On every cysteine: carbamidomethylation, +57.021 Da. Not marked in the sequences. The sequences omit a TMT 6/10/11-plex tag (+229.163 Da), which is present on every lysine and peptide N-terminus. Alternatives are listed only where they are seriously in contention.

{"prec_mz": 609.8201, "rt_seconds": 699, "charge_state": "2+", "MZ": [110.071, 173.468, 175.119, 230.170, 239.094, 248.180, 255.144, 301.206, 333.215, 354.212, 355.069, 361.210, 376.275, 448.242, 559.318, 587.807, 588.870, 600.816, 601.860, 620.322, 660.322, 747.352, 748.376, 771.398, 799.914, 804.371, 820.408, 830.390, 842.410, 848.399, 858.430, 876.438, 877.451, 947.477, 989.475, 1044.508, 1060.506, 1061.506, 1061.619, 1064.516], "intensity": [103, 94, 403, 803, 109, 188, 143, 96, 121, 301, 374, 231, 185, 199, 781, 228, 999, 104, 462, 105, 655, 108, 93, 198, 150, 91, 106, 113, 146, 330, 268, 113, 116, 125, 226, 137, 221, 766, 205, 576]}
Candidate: MSPDSTPVR - 99%
Precursor error: -1.7 ppm | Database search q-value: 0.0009 | Organism: Chaetomium thermophilum | Measured neutral mass: 1217.626 Da | Order not fixed by the main ion series: P3-D4, P7-V8
What each peak is: 175.12: y1, 559.32: y5, 771.40: y7, 858.43: y8, 361.21: b1, 448.24: b2, 660.32: b4, 747.35: b5, 848.40: b6, 354.21: y3-NH3, 830.39: b6-H2O, 333.22: a1, 820.41: a6, 600.82: p-H2O²⁺, 230.17: cleaved tag

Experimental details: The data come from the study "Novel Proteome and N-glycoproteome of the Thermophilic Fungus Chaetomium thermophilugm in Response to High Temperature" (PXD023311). Derived from Thermochaetoides thermophila. Cleaved with trypsin. Spectra from Q Exactive Plus, fragmentation method HCD.